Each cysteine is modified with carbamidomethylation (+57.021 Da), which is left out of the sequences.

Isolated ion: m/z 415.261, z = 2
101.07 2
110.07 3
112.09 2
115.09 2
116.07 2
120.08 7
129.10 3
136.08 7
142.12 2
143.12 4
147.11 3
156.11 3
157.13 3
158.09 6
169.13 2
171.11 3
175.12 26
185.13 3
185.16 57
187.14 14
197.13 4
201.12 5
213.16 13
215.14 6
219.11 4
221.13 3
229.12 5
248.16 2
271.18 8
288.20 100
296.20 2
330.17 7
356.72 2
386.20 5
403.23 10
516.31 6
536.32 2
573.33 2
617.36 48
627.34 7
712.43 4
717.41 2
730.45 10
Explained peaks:
175.12 y1
288.20 y2
403.23 y3
516.31 y4
617.36 y5
730.45 y6
213.16 b2
158.09 y1-NH3
271.18 y2-NH3
386.20 y3-NH3
712.43 y6-H2O
356.72 y6-H2O^2+
296.20 b3-H2O
185.16 a2
187.14 int LT-CO
197.13 int LT-H2O
201.12 int ID-CO
215.14 int LT
229.12 int ID
330.17 int TID
112.09 imm R-NH3
Proposed peptide: VLTIDLR - 0.99
Backbone bonds with an ion: 6 of 6; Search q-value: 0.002; Specificity: one end was not made by the enzyme; Order taken from the database: none

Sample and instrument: Derived from Synechococcus elongatus PCC 7942 = FACHB-805. Recorded for this sample: strain: PCC 7942; material: isolated thylakoid membranes; genotype: wild type; medium: BG11; treatment: growth light (40 µmol photons m-2 s-1); time: 14 days. Digestion enzyme: trypsin. The peptides were measured on Q Exactive.